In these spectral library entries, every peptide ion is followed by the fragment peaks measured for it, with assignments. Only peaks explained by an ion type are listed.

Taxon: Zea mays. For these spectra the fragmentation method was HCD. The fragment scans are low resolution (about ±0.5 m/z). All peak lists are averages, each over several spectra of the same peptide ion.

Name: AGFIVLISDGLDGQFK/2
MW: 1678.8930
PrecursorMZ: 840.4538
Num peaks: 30
147.19 11 y1
276.17 59 b3
294.20 14 y2
361.27 36 a4
389.27 40 b4
390.25 9 b4 iso1
460.43 30 a5
470.29 10 b5-H2O
479.40 40 y4
480.30 8 y4 iso1
488.34 37 b5
489.26 16 b5 iso1
573.47 16 a6
594.44 16 y5
601.41 34 b6
707.58 12 y6
714.58 9 b7
764.50 55 y7
765.43 18 y7 iso1
879.52 27 y8
880.56 8 y8 iso1
966.54 100 y9
967.68 36 y9 iso1
1061.54 8 y10-H2O
1079.65 67 y10
1080.63 28 y10 iso1
1192.69 57 y11
1193.69 27 y11 iso1
1291.78 37 y12
1292.75 13 y12 iso1
Reliability: 0.99

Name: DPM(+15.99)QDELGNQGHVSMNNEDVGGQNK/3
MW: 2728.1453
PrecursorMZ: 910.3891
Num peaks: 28
129.18 26 y1-H2O
185.13 29 a2
261.17 32 y2
360.24 31 b3
371.25 20 y3-H2O
446.32 21 y4
488.17 29 b4
503.32 70 y5
504.24 20 y5 iso1
602.40 72 y6
717.47 33 y7
793.48 39 y15++
828.52 39 b15++ or y8-H2O
845.44 23 b7
846.47 25 y8
872.24 73 y24+++
902.27 23 b8
904.72 27 precursor-H2O+++
960.42 25 y9
999.79 42 y19++
1064.28 57 y20++
1074.61 28 y10
1121.77 60 y21++
1185.76 50 y22++
1205.53 19 y11
1292.56 100 y12
1293.63 38 y12 iso1
1391.67 38 y13
Reliability: 0.99